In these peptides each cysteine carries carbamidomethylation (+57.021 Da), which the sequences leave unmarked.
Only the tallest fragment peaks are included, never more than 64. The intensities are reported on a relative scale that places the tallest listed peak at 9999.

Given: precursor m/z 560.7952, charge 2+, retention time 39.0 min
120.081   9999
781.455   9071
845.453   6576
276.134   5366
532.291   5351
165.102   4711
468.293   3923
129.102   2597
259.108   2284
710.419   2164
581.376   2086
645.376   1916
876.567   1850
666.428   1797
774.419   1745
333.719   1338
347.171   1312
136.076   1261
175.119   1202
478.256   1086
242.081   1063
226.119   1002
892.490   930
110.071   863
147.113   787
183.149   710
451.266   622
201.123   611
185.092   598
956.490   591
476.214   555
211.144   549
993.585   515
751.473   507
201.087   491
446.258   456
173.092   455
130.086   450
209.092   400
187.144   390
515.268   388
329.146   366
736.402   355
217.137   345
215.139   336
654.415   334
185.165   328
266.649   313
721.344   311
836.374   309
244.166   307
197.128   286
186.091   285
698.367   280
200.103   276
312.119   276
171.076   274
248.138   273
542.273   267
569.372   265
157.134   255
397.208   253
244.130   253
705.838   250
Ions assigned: 120.081 imm F, 173.092 internal-AE-CO, 175.119 y1, 183.149 internal-IP-CO, 200.103 internal-QA, 201.087 internal-AE, 211.144 internal-IP, 248.138 a2, 259.108 b2-NH3, 266.649 y4(2+), 276.134 b2, 329.146 internal-QAE, 347.171 b3, 468.293 y4-CH4SO, 476.214 b4, 478.256 y8-H2O(2+), 515.268 y4-NH3, 532.291 y4, 581.376 y5-CH4SO, 645.376 y5, 710.419 y6-CH4SO, 774.419 y6, 781.455 y7-CH4SO, 845.453 y7, 956.490 y8-NH3
Top candidate: FQAEIPLM[Oxidation]R - high, 99%
Elemental formula: C50H81N13O14S
Calculated monoisotopic mass: 1119.5747 Da
Error: +1.1 ppm
Intensity explained: 68%
Bonds covered: 5 of 8
Taxon: Homo sapiens

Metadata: This one is from Homo sapiens. Peptides were generated by digestion with trypsin. Dissociation method: HCD.